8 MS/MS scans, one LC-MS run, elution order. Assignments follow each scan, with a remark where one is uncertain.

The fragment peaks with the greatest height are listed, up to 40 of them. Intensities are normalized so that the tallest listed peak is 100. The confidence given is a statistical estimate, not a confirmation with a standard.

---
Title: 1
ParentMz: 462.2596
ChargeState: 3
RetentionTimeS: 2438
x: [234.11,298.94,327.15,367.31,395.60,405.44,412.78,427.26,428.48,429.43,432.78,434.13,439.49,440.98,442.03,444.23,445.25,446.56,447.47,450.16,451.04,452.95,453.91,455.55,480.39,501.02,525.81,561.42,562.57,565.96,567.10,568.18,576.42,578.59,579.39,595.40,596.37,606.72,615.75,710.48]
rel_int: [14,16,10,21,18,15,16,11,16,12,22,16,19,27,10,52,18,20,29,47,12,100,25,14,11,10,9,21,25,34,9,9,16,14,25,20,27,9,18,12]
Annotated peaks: 367.31: y3 +LVK(+8), 480.39: y4 +I, 595.40: y5 +D, 710.48: y6 +D, 412.78: y7(2+) +N, 525.81: y9(2+) +PE, 576.42: y10(2+) +T, 234.11: b2 +K(+8)P, 561.42: b5 +TPE, 452.95: b8(2+) +NDD, 444.23: b8-18(2+), 615.75: b11(2+) or y11-18(2+)
Top candidate: K(+8)PTPENDDILVK(+8) [near certain, 99%]

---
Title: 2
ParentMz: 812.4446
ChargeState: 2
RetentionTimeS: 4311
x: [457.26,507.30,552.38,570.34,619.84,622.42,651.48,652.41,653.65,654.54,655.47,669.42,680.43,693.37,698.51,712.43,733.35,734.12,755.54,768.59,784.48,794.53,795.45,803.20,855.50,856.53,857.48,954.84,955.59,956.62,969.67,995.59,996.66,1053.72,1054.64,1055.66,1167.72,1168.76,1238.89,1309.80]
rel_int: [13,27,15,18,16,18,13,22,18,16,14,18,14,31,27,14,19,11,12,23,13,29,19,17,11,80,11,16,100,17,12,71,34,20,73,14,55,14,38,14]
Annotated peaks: 507.30: y4, 622.42: y5 +D, 693.37: y6 +A, 856.53: y7 +Y, 955.59: y8 +V, 1054.64: y9 +V, 1167.72: y10 +L, 1238.89: y11 +A, 619.84: y11(2+), 457.26: b5, 570.34: b6 +L, 669.42: b7 +V, 768.59: b8 +V, 552.38: b6-18, 651.48: b7-18, 652.41: b7-17, 857.48: y7 13C, 956.62: y8 13C, 1055.66: y9 13C, 1168.76: y10 13C
Top candidate: SANIALVVYADGEK(+8)R(+10) [near certain, 99%]

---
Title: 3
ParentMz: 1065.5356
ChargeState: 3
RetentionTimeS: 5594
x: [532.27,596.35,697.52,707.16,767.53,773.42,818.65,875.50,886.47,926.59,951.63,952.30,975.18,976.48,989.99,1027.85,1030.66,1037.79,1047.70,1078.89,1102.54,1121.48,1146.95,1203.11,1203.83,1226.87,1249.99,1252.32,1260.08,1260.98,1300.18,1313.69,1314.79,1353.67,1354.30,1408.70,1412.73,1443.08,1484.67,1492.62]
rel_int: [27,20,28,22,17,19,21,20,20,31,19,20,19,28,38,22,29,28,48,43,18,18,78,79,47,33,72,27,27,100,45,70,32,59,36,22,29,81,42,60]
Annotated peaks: 596.35: y6, 697.52: y7 +T, 926.59: y9 +ND, 1226.87: y11 +YH, 1313.69: y12 +S, 1412.73: y13 +V, 707.16: y13(2+), 1078.89: y19(2+), 1146.95: y20(2+) +K(+8), 1203.11: y21(2+) +L, 1260.98: y22(2+) +D, 1353.67: y24(2+) +SV, 952.30: y25(3+) +F, 1484.67: y26(2+) +N, 989.99: y26(3+), 1249.99: b21(2+), 1300.18: b22(2+) +T, 1443.08: b25(2+) +PGM, 1492.62: b26(2+) +V, 818.65: y15-18(2+), 773.42: b7-17, 886.47: b8-17, 875.50: a8, 1314.79: y12 13C
Top candidate: INNFSVDLK(+8)PNQYQIVSYHNDTPGMVGK(+8) [near certain, 99%]

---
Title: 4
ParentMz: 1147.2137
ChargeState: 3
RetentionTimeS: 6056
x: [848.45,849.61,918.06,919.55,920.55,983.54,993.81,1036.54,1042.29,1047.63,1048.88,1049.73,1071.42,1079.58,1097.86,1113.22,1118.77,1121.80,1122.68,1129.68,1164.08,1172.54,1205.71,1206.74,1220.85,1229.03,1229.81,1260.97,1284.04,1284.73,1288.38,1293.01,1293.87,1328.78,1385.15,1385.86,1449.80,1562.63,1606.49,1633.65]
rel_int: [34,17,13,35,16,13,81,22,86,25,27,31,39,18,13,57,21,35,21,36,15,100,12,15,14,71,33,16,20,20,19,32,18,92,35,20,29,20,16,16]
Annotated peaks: 848.45: y7, 919.55: y8 +A, 1047.63: y9 +Q, 1118.77: y10 +A, 1205.71: y11 +S, 993.81: y19(2+), 1121.80: y21(2+) +QQ, 1172.54: y22(2+) +T, 1229.03: y23(2+) +L, 1293.01: y24(2+) +Q, 1328.78: y25(2+) +A, 1385.15: y26(2+) +L, 1449.80: y27(2+) +E, 1562.63: y29(2+) +PE, 1042.29: y29(3+), 1606.49: y30(2+) +S, 1071.42: y30(3+), 983.54: b9, 1260.97: b24(2+), 1633.65: b31(2+), 1079.58: b10-17, 849.61: y7 13C, 920.55: y8 13C
Top candidate: EVSPEELAQLTQQGGN(deam)HSAEQSAQAFQQAAQR [toss-up, 45%]; or EVSPEELAQLTQQGGNHSAEQ(deam)SAQAFQQAAQR [long shot, 20%]; or EVSPEELAQLTQ(deam)QGGNHSAEQSAQAFQQAAQR [long shot, 10%]; or EVSPEELAQLTQQ(deam)GGNHSAEQSAQAFQQAAQR [long shot, 10%]
The doubt is over which residue is modified.

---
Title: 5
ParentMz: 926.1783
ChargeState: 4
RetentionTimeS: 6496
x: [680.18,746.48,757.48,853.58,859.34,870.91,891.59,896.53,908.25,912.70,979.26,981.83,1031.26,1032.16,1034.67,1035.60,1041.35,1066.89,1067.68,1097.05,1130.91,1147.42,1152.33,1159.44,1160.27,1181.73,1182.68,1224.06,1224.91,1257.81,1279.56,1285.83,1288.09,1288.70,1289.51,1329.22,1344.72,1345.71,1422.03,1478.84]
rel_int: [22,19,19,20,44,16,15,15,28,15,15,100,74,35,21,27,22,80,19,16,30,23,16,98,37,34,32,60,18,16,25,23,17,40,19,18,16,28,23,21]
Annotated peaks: 746.48: y6, 859.34: y7 +I, 1181.73: y21(2+), 1041.35: b19(2+), 1147.42: b21(2+) +PD, 1422.03: b26(2+)
Top candidate: TEGEAFDPNIHQAVVQDDNPDFESGEITQELQK isolated at M+1 [toss-up, 40%]; or TEGEAFDPNIHQAVVQDDN(deam)PDFESGEITQELQK [long shot, 10%]

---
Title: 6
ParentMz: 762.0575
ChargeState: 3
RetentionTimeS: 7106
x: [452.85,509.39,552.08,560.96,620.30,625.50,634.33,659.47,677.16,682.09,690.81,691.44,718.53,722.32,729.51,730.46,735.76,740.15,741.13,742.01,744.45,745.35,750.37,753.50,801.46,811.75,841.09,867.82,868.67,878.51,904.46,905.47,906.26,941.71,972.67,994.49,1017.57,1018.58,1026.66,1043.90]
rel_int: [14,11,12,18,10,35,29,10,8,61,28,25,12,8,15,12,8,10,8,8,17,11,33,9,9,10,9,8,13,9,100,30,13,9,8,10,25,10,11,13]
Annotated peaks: 904.46: y7, 1017.57: y8 +L, 509.39: y8(2+), 560.96: b10(2+), 634.33: b11(2+) +F, 972.67: b17(2+), 625.50: b11-18(2+), 690.81: b12(2+) or y11(2+), 1018.58: y8 13C
Top candidate: IAFHEPPINTFLPDSTYWK(+8) [likely, 65%]

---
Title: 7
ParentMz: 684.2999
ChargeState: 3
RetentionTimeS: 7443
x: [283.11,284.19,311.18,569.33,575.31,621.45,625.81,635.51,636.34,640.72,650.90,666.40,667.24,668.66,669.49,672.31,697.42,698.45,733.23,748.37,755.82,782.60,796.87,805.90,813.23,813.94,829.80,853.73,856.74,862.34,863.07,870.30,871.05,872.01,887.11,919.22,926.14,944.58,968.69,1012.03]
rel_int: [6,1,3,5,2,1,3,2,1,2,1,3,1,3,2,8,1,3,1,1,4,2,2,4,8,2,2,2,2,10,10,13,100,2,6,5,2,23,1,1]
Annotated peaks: 698.45: y11(2+), 755.82: y12(2+) +D, 813.23: y13(2+) +D, 871.05: y14(2+) +D, 944.58: y15(2+) +F, 311.18: b2 +YF, 283.11: a2, 862.34: y14-17(2+) or y14-18(2+)
Top candidate: YFDDDDMWNK(+8)AENMLK(+8) [near certain, 99%]

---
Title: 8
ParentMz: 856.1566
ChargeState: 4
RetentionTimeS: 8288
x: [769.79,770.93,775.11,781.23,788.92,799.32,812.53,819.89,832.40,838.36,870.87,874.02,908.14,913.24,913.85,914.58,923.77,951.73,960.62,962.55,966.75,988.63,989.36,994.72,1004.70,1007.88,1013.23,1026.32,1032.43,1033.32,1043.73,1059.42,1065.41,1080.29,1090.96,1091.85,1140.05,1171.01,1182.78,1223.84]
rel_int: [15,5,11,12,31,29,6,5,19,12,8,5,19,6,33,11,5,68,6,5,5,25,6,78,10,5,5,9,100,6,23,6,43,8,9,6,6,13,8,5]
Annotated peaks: 1080.29: y19(2+), 832.40: y22(3+) +MGF, 913.85: y24(3+) +ED, 812.53: b7, 1090.96: b19(2+)
Top candidate: DIVLELEDMGFDIEASHHEVAPGQHEIDFK isolated at M+1 [very likely, 90%]

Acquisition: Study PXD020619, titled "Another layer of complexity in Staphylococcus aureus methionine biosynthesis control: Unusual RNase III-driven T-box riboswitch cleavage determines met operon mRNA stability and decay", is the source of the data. Species of origin: Staphylococcus aureus subsp. aureus str. Newman. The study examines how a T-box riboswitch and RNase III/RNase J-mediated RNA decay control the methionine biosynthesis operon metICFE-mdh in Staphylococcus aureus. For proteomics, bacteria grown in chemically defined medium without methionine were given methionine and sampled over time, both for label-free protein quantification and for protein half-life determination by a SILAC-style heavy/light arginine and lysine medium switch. Peptides were generated by digestion with trypsin. Fragmented by CID. Fragment masses are of low resolution, good to about 0.5 m/z.